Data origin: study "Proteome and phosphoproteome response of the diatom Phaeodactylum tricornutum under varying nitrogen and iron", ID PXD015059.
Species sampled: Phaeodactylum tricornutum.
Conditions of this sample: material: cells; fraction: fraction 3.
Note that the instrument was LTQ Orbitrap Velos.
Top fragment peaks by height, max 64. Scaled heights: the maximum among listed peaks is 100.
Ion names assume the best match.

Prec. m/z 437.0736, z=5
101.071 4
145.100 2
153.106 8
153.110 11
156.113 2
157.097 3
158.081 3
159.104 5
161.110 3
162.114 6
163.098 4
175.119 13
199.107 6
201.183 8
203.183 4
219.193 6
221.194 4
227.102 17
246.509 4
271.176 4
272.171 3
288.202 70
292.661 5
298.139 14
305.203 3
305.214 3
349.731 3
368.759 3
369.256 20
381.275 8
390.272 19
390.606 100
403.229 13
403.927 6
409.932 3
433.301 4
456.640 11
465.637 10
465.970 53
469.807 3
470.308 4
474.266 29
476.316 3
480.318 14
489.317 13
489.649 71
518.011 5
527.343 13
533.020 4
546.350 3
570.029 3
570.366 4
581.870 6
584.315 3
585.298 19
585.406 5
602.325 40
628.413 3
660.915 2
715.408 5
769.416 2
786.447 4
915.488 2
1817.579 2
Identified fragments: 175.12 (y1 +R), 288.20 (y2 +I), 403.23 (y3 +D), 474.27 (y4 +A), 602.33 (y5 +Q), 715.41 (y6 +L), 786.45 (y7 +A), 915.49 (y8 +E), 369.26 (b1 2+ +[+304.2054]-K[+304.2054]), 585.41 (b2 2+ +K[+304.2054]), 390.61 (b2 3+), 465.97 (b4 3+ +PE), 489.65 (b5 3+ +A), 527.34 (b6 3+ +L), 570.03 (b7 3+ +Q), 271.18 (y2-NH3), 584.32 (y5-H2O), 585.30 (y5-NH3), 292.66 (y5-H2O 2+), 769.42 (y7-NH3), 199.11 (int PE-CO), 227.10 (int PE), 298.14 (int PEA), 101.07 (imm. Q), 305.21 (tag ion), 570.37 (b7 3+ isotope)
Putative peptide: [+304.2054]-K[+304.2054]K[+304.2054]PEALQADIR, confident, 99%
Chemical formula: C76[13C]21H169N26[15N]3O26
Observed mass: 2180.332 Da
Stretches of unproven order: none